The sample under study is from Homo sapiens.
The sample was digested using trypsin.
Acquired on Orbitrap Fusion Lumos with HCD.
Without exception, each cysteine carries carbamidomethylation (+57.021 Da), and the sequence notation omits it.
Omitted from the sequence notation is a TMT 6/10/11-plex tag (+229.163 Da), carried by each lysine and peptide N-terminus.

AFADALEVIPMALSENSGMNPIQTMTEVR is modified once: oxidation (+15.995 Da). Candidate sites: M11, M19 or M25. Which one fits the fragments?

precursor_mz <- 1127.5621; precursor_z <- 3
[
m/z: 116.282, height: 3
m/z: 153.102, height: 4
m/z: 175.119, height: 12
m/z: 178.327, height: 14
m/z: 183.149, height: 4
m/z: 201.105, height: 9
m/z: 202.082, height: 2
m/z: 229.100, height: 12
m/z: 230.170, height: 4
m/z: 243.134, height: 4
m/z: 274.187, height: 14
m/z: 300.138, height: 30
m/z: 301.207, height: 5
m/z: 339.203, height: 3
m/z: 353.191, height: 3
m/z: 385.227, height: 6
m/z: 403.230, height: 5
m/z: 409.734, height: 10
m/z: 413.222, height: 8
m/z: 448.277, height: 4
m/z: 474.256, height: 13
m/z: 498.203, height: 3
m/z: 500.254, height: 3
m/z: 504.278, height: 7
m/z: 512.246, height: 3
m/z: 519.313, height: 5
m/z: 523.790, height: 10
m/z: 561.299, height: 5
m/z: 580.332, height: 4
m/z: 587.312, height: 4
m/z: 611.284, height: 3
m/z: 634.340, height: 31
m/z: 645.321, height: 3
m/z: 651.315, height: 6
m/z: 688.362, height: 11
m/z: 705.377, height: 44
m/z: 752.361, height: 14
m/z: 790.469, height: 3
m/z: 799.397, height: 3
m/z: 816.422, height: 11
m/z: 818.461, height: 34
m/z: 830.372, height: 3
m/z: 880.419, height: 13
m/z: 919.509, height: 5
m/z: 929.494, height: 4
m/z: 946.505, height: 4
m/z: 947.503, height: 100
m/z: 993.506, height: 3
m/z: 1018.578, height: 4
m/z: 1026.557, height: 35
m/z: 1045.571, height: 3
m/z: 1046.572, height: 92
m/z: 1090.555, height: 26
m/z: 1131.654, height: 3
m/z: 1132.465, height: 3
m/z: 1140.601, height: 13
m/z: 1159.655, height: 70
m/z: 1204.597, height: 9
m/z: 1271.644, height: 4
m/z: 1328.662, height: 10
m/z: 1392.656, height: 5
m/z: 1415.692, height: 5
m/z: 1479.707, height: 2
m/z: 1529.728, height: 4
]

The modification must be on M25, not on M19, to fit y6 at 752.361, y7 at 880.419 and y9 at 1090.555. The ions y6 at 752.361, y7 at 880.419 and y9 at 1090.555 fit M25 and not M11. The modification sits at M25, so the peptide is AFADALEVIPMALSENSGMNPIQTM[Oxidation]TEVR.

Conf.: 99%
Marked peaks: y1 175.119, int(PM-28) 201.105, int(NS) 202.082, int(PM) 229.100, cleaved tag 230.170, int(LE) 243.134, y2 274.187, int(PMA) 300.138, b1 301.207, int(PIQ) 339.203, y3 403.230, int(IPMA) 413.222, b2 448.277, int(PMALS) 500.254, y4 504.278, b3 519.313, y5-64 587.312, b4 634.340, y5 651.315, y6-64 688.362, b5 705.377, y6 752.361, a6 790.469, y7-64 816.422, b6 818.461, y7 880.419, a7 919.509, b7-18 929.494, b7 947.503, y8 993.506, a8 1018.578, y9-64 1026.557, b8 1046.572, y9 1090.555, a9 1131.654, y10-64 1140.601, b9 1159.655, y10 1204.597, y11-64 1271.644, y12-64 1328.662, y12 1392.656, y13-64 1415.692, y14-64 1529.728